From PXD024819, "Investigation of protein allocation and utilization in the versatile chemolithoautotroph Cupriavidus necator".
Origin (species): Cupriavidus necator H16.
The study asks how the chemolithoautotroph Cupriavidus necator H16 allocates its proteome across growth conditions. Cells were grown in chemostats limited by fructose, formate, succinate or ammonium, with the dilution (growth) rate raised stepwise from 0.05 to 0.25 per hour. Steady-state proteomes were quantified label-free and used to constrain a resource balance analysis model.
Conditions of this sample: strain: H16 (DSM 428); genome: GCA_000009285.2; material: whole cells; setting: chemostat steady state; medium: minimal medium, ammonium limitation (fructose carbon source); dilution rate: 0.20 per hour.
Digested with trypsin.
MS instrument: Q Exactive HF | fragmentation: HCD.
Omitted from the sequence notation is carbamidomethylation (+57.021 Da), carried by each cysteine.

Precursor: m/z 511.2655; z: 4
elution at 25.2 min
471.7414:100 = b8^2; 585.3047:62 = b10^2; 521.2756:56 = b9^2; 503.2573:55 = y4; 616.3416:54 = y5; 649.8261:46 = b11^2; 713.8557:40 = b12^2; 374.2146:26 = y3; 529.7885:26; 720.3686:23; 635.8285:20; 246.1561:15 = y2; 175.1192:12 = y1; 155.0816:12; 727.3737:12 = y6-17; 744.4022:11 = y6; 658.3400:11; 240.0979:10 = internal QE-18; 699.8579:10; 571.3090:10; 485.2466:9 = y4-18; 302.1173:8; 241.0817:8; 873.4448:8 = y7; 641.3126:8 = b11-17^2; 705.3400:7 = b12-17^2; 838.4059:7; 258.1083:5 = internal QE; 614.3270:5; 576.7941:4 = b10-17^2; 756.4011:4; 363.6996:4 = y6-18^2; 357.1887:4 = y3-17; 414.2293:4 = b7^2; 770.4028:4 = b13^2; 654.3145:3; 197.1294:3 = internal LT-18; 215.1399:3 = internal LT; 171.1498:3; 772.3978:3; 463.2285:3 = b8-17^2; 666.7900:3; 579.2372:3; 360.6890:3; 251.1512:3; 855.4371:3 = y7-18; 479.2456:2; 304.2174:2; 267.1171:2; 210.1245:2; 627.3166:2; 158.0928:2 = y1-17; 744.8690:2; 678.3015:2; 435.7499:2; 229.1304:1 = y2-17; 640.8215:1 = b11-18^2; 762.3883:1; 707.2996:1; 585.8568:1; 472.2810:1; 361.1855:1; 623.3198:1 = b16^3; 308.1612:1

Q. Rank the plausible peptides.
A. {"RGLTQRDDVQEQLEQAR": 0.99}

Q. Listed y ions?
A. y1, y2, y3, y4, y5, y6 and y7.

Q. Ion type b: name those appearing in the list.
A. b7, b8, b9, b10, b11, b12, b13 and b16.

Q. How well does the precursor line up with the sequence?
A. Error in ppm: +1.4 (calculated m/z 511.2648).

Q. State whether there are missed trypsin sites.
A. Cleavage was missed after R1 and R6, for a total of 2.